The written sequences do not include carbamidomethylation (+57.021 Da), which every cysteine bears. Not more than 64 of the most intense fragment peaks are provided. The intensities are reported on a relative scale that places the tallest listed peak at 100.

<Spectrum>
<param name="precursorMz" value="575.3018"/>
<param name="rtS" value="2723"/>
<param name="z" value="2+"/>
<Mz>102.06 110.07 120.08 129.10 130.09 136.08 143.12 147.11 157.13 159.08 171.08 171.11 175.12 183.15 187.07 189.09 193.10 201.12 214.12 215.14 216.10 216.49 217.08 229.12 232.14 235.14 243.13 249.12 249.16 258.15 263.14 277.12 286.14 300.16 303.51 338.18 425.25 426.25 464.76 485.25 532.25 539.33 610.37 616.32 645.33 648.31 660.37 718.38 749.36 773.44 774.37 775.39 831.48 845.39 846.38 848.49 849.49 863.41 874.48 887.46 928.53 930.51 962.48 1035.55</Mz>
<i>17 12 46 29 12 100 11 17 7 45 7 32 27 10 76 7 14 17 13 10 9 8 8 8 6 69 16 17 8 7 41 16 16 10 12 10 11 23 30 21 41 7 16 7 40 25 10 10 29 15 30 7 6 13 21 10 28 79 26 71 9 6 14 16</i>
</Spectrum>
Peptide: YVLELGNEGR (prob. 99%)
Formula: C50H80N14O17; Bonds covered: 6 of 9; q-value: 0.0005; Residues whose order the peaks leave open: Y1-V2, G6-E8
Interpreted peaks: {"175.12": "y(1)+", "232.14": "y(2)+", "532.25": "y(5)+", "645.33": "y(6)+", "774.37": "y(7)+", "887.46": "y(8)+", "263.14": "b(2)+", "485.25": "y(9)-NH3++", "235.14": "a(2)+", "300.16": "int. ELG", "102.06": "imm E", "136.08": "imm Y"}

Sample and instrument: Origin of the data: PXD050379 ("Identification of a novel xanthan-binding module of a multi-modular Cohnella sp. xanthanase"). This sample is of Cohnella sp. origin. The sample: strain: 56 VKM B-36720; genome: JAZDQE000000000; material: culture supernatant (secretome); extract: in-gel tryptic digest. The proteins underwent trypsin digestion. Setup: Q Exactive HF, HCD.